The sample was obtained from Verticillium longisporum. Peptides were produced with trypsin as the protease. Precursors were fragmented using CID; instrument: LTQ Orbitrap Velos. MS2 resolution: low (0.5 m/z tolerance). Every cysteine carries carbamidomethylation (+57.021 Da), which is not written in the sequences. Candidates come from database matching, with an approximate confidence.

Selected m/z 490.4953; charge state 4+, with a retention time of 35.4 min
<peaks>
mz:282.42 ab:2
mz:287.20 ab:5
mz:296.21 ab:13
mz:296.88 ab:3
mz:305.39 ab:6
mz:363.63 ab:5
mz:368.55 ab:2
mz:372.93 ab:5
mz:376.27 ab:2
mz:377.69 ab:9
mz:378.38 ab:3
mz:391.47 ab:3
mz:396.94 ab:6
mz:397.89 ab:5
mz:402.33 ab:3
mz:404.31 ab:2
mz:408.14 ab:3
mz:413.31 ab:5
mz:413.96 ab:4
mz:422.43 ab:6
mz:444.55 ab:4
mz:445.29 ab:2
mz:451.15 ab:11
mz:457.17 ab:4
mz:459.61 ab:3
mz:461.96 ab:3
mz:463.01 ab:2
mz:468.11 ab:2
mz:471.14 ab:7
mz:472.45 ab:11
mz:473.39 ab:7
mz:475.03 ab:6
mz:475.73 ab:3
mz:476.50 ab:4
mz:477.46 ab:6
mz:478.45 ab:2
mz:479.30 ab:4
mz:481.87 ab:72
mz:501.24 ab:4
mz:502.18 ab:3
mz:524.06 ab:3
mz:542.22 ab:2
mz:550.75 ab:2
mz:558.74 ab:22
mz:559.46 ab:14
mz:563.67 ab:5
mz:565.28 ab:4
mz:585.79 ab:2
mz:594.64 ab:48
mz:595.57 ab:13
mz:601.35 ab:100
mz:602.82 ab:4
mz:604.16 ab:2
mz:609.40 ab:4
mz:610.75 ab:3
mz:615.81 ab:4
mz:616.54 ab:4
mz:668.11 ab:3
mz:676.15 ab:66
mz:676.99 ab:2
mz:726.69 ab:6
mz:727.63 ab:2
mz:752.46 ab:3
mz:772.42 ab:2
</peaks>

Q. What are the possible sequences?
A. GTLHVTYANNHWYNIR, near certain

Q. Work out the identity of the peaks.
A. b6-H2O++ at 296.21, b7-H2O++ at 377.69, y3+ at 402.33, y10+++ at 451.15, y8++ at 558.74, y4+ at 565.28, y9++ at 594.64, y14+++ at 601.35, b6+ at 609.40, y10++ at 676.15, b7+ at 772.42

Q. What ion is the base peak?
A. m/z 601.35 is y14+++: the last 14 residues (LHVTYANNHWYNIR), charge 3+.

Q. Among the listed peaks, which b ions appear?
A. b6 and b7.

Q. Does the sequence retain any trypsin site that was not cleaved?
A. It has none.

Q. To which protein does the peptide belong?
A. pectate lyase (BN1708_010179, A0A0G4KP39), residues 232 to 247; number of other genes with the same peptide: 4.